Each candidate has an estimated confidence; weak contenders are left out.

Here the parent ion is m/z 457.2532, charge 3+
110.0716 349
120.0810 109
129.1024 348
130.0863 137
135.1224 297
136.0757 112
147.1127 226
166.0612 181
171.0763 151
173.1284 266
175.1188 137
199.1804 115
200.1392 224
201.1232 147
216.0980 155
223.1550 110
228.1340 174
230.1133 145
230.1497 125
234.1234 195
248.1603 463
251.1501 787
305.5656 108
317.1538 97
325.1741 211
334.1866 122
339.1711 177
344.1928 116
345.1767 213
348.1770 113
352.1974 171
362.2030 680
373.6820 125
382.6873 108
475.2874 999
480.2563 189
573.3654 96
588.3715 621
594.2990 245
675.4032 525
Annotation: immonium H (110.0716) | y1-18 (129.1024) | y1-17 (130.0863) | y1 (147.1127) | internal SL-28 (173.1284) | internal IN-28 (200.1392) | internal SL (201.1232) | internal NT (216.0980) | a2 (223.1550) | internal IN (228.1340) | internal TQ (230.1133) | y2-18 (230.1497) | y2 (248.1603) | b2 (251.1501) | b3-18 (334.1866) | b6-18(2+) (339.1711) | y3-18 (344.1928) | y3-17 (345.1767) | b6(2+) (348.1770) | b3 (352.1974) | y3 (362.2030) | b7-18(2+) (382.6873) | y4 (475.2874) | b4 (480.2563) | y5 (588.3715) | b5 (594.2990) | y6 (675.4032)
Proposed sequence: LHTQNTSLINTK, confident, 99%
Mods: none; Elemental formula: C58H100N18O20; Calculated monoisotopic mass: 1368.7361 Da; Precursor mass error: +1.2 ppm; Matched intensity: 80%; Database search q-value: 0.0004; Cleavage: one end was not made by the enzyme; Order not shown by the fragments: L1-H2

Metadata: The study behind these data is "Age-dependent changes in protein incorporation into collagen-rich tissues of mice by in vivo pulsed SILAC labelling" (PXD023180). Organism of origin: Mus musculus. The sample: treatment: pulsed SILAC heavy lysine diet. Peptides were generated by digestion with trypsin. Which fragmentation method? HCD.